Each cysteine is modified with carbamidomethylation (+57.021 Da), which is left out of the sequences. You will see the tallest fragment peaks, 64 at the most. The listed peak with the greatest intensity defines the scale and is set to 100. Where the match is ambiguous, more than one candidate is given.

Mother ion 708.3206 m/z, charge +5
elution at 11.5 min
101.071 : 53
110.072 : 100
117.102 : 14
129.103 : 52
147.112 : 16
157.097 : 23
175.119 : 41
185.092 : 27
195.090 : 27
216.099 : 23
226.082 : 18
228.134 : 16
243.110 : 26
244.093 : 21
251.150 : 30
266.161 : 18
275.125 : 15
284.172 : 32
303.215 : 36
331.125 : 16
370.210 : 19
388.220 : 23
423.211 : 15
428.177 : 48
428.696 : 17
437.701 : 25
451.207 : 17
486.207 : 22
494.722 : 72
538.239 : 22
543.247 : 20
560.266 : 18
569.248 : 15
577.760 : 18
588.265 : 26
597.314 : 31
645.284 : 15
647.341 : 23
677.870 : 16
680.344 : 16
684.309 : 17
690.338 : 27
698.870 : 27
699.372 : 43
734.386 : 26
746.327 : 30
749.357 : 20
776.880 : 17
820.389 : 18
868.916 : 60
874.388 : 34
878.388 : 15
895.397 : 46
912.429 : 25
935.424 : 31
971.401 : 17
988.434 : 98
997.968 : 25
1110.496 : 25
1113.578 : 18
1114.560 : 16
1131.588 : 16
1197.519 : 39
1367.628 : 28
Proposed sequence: GGQAHHGTQNPSQDQGNSPSGKGLSSQCSN(+0.98)TEKR (confidence 65%); GGQAHHGTQNPSQDQGNSPSGKGLSSQ(+0.98)CSNTEKR (confidence 25%)
Source protein: Semenogelin-2 (SEMG2, Q02383) | Position in protein: 132-165
Fragment annotation (first sequence): 110.072 -> immonium H; 988.434 -> b10; 494.722 -> b10^2+; 868.916 -> y16^2+; 101.071 -> immonium Q; 428.177 -> internal PSQD; 895.397 -> y7; 175.119 -> y1; 1197.519 -> y10; 303.215 -> y2; 874.388 -> b9; 746.327 -> b8; 1367.628 -> y12; 195.090 -> internal HG; 185.092 -> internal PS; 243.110 -> b3; 588.265 -> b6; 1110.496 -> y9; 912.429 -> y17^2+; 437.701 -> b9^2+; 997.968 -> y19^2+; 216.099 -> internal SQ; 157.097 -> internal PS-CO; 486.207 -> b10-NH3^2+; 244.093 -> internal QD; 543.247 -> b11^2+; 370.210 -> internal PSGK; 560.266 -> a6; 820.389 -> y15^2+; 577.760 -> b12-H2O^2+; 226.082 -> b3-NH3; 451.207 -> b5; 971.401 -> b10-NH3; 428.696 -> b9-H2O^2+; 776.880 -> y14^2+; 684.309 -> y12^2+; 331.125 -> internal SQD; 423.211 -> a5; 645.284 -> b7; 275.125 -> internal HH

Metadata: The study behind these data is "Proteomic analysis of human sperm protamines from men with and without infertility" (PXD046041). Sampled organism(s): Homo sapiens. Experimental condition: material: sperm; extract: acid-extracted protamines, gel bands of protamine 1 and 2. Protease for the digest: trypsin. The spectra were recorded on Orbitrap Fusion Lumos.